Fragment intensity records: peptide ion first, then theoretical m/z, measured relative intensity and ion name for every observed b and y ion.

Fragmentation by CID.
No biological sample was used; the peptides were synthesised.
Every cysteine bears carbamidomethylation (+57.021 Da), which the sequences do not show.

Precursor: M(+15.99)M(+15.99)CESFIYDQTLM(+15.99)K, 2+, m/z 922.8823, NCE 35
[
294.148 / 94 "y2"
295.078 / 125 "b2"
407.232 / 109 "y3"
455.109 / 94 "b3"
508.280 / 250 "y4"
584.151 / 281 "b4"
636.339 / 406 "y5"
671.183 / 172 "b5"
751.365 / 891 "y6"
775.847 / 47 "y12(2+)"
818.252 / 234 "b6"
914.429 / 1000 "y7"
931.336 / 125 "b7"
1027.513 / 859 "y8"
1094.399 / 219 "b8"
1174.581 / 562 "y9"
1209.426 / 203 "b9"
1261.613 / 656 "y10"
1337.485 / 109 "b10"
1390.656 / 234 "y11"
1438.532 / 62 "b11"
1550.687 / 344 "y12"
1551.616 / 328 "b12"
1698.652 / 47 "b13"
]

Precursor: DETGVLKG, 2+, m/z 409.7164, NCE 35
[
204.134 / 160 "y2"
245.077 / 580 "b2"
287.682 / 20 "y6(2+)"
317.218 / 220 "y3"
346.124 / 180 "b3"
372.200 / 590 "b7(2+)"
403.146 / 40 "b4"
416.287 / 40 "y4"
473.308 / 360 "y5"
502.214 / 160 "b5"
574.356 / 1000 "y6"
615.298 / 260 "b6"
743.393 / 30 "b7"
]

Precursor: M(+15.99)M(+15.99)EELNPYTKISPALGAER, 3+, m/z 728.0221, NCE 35
[
295.078 / 70 "b2"
357.201 / 110 "y7(2+)"
375.199 / 20 "y3"
400.717 / 50 "y8(2+)"
424.121 / 30 "b3"
432.220 / 130 "y4"
521.306 / 80 "y10(2+)"
545.304 / 90 "y5"
553.163 / 90 "b4"
571.830 / 50 "y11(2+)"
616.341 / 80 "y6"
635.278 / 90 "b10(2+)"
653.362 / 30 "y12(2+)"
666.247 / 90 "b5"
691.820 / 200 "b11(2+)"
701.888 / 470 "y13(2+)"
713.394 / 1000 "y7"
735.336 / 70 "b12(2+)"
758.910 / 220 "y14(2+)"
780.290 / 210 "b6"
783.863 / 20 "b13(2+)"
800.426 / 730 "y8"
815.452 / 280 "y15(2+)"
819.381 / 40 "b14(2+)"
875.923 / 50 "b15(2+)"
877.343 / 20 "b7"
879.973 / 330 "y16(2+)"
904.434 / 20 "b16(2+)"
913.510 / 220 "y9"
939.952 / 10 "b17(2+)"
944.494 / 730 "y17(2+)"
1004.474 / 20 "b18(2+)"
1018.012 / 80 "y18(2+)"
1040.406 / 70 "b8"
1041.605 / 80 "y10"
1141.454 / 100 "b9"
1142.653 / 90 "y11"
1269.549 / 40 "b10"
1382.633 / 20 "b11"
1469.665 / 30 "b12"
]

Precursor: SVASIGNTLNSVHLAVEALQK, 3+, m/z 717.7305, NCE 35
[
258.145 / 30 "b3"
345.177 / 30 "b4"
458.261 / 50 "b5"
459.293 / 30 "y4"
504.795 / 40 "y9(2+)"
515.282 / 10 "b6"
588.335 / 20 "y5"
597.846 / 50 "y11(2+)"
640.833 / 40 "b13(2+)"
654.867 / 50 "y12(2+)"
687.404 / 30 "y6"
697.375 / 30 "b14(2+)"
711.409 / 20 "y13(2+)"
758.441 / 20 "y7"
761.933 / 40 "y14(2+)"
818.954 / 140 "y15(2+)"
847.465 / 1000 "y16(2+)"
882.468 / 10 "b18(2+)"
904.007 / 160 "y17(2+)"
939.010 / 30 "b19(2+)"
947.523 / 250 "y18(2+)"
957.500 / 20 "b10"
983.042 / 400 "y19(2+)"
]

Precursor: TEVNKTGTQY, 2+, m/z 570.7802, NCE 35
[
182.081 / 60 "y1"
231.098 / 600 "b2"
286.656 / 20 "b5(2+)"
310.140 / 90 "y2"
330.166 / 190 "b3"
411.187 / 50 "y3"
416.214 / 20 "b8(2+)"
444.209 / 130 "b4"
455.735 / 180 "y8(2+)"
468.209 / 70 "y4"
480.243 / 310 "b9(2+)"
520.256 / 50 "y9(2+)"
673.352 / 110 "b6"
697.352 / 140 "y6"
730.373 / 70 "b7"
811.394 / 540 "y7"
831.421 / 130 "b8"
910.463 / 1000 "y8"
959.479 / 130 "b9"
]

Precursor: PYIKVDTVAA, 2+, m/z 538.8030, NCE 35
[
161.092 / 73 "y2"
260.160 / 49 "y3"
261.123 / 219 "b2"
352.203 / 24 "y7(2+)"
358.703 / 24 "b6(2+)"
361.208 / 49 "y4"
374.207 / 146 "b3"
408.745 / 73 "y8(2+)"
458.761 / 342 "b8(2+)"
476.235 / 73 "y5"
490.277 / 49 "y9(2+)"
494.279 / 1000 "b9(2+)"
502.302 / 342 "b4"
575.304 / 49 "y6"
601.371 / 122 "b5"
703.398 / 317 "y7"
716.398 / 171 "b6"
816.483 / 488 "y8"
817.445 / 268 "b7"
916.514 / 732 "b8"
979.546 / 73 "y9"
987.551 / 49 "b9"
]

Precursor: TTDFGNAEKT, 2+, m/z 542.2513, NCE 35
[
203.103 / 111 "b2"
248.160 / 83 "y2"
318.130 / 83 "b3"
377.203 / 28 "y3"
383.690 / 56 "y7(2+)"
441.204 / 111 "y8(2+)"
448.240 / 83 "y4"
465.198 / 111 "b4"
482.722 / 417 "b9(2+)"
491.727 / 1000 "y9(2+)"
522.219 / 111 "b5"
619.305 / 194 "y6"
636.262 / 56 "b6"
707.299 / 56 "b7"
766.373 / 194 "y7"
836.342 / 361 "b8"
881.400 / 472 "y8"
964.437 / 111 "b9"
]

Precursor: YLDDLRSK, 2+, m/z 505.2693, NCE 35
[
234.145 / 20 "y2"
252.169 / 20 "y4(2+)"
277.155 / 200 "b2"
309.682 / 30 "y5(2+)"
367.196 / 140 "y6(2+)"
390.246 / 70 "y3"
392.182 / 120 "b3"
423.738 / 230 "y7(2+)"
432.217 / 50 "b7(2+)"
618.357 / 230 "y5"
620.293 / 10 "b5"
733.384 / 1000 "y6"
776.394 / 40 "b6"
846.468 / 70 "y7"
863.426 / 30 "b7"
]

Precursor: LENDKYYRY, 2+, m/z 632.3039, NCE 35
[
182.081 / 10 "y1"
243.134 / 150 "b2"
338.182 / 120 "y2"
357.177 / 40 "b3"
396.706 / 90 "y5(2+)"
454.219 / 90 "y6(2+)"
472.204 / 190 "b4"
501.246 / 460 "y3"
511.241 / 1000 "y7(2+)"
541.767 / 760 "b8(2+)"
575.762 / 210 "y8(2+)"
600.299 / 120 "b5"
664.309 / 880 "y4"
763.362 / 130 "b6"
792.404 / 520 "y5"
907.431 / 210 "y6"
926.425 / 50 "b7"
1021.474 / 430 "y7"
1082.526 / 40 "b8"
1150.516 / 40 "y8"
]

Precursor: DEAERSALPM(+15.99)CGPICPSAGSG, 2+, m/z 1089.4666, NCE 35
[
475.215 / 60 "y6"
601.258 / 20 "b5"
635.245 / 100 "y7"
688.290 / 10 "b6"
759.327 / 130 "b7"
772.348 / 20 "b14(2+)"
845.382 / 40 "y9"
867.392 / 10 "y17(2+)"
872.411 / 1000 "b8"
900.889 / 30 "b16(2+)"
902.404 / 30 "y10"
944.405 / 20 "b17(2+)"
967.432 / 20 "y19(2+)"
969.464 / 10 "b9"
979.924 / 80 "b18(2+)"
1008.435 / 30 "b19(2+)"
1031.953 / 20 "y20(2+)"
1051.951 / 60 "b20(2+)"
1062.434 / 30 "y11"
1116.499 / 20 "b10"
1276.530 / 30 "b11"
1306.522 / 730 "y13"
1333.551 / 30 "b12"
1419.607 / 40 "y14"
1543.688 / 130 "b14"
1577.676 / 10 "y16"
1703.719 / 80 "b15"
]

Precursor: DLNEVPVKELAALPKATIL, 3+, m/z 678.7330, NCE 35
[
569.311 / 10 "b10(2+)"
570.355 / 10 "y11(2+)"
571.272 / 30 "b5"
604.830 / 50 "b11(2+)"
640.348 / 230 "b12(2+)"
642.419 / 260 "y6"
696.890 / 180 "b13(2+)"
732.463 / 20 "y14(2+)"
755.503 / 30 "y7"
826.540 / 50 "y8"
844.983 / 20 "b16(2+)"
895.488 / 270 "b8"
897.577 / 20 "y9"
903.540 / 10 "y17(2+)"
952.049 / 1000 "b18(2+)"
1279.689 / 20 "b12"
1392.773 / 20 "b13"
]

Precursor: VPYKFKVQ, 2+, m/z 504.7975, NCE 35
[
147.076 / 10 "y1"
197.128 / 20 "b2"
246.145 / 20 "y2"
261.158 / 20 "y4(2+)"
360.192 / 20 "b3"
374.240 / 20 "y3"
406.737 / 110 "y6(2+)"
431.763 / 30 "b7(2+)"
455.263 / 1000 "y7(2+)"
488.287 / 60 "b4"
521.308 / 110 "y4"
635.355 / 50 "b5"
649.403 / 100 "y5"
763.450 / 40 "b6"
812.466 / 120 "y6"
862.519 / 80 "b7"
909.519 / 30 "y7"
]

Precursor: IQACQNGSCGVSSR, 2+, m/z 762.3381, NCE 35
[
242.150 / 76 "b2"
262.151 / 101 "y2"
313.187 / 89 "b3"
349.183 / 430 "y3"
448.251 / 89 "y4"
473.218 / 63 "b4"
505.273 / 190 "y5"
526.233 / 25 "y10(2+)"
601.276 / 101 "b5"
641.767 / 228 "y12(2+)"
665.304 / 354 "y6"
705.796 / 13 "y13(2+)"
715.319 / 266 "b6"
752.336 / 342 "y7"
772.341 / 13 "b7"
809.357 / 405 "y8"
923.400 / 468 "y9"
1019.403 / 63 "b9"
1051.458 / 177 "y10"
1076.425 / 13 "b10"
1175.493 / 342 "b11"
1211.489 / 342 "y11"
1262.525 / 38 "b12"
1282.526 / 1000 "y12"
1349.557 / 25 "b13"
]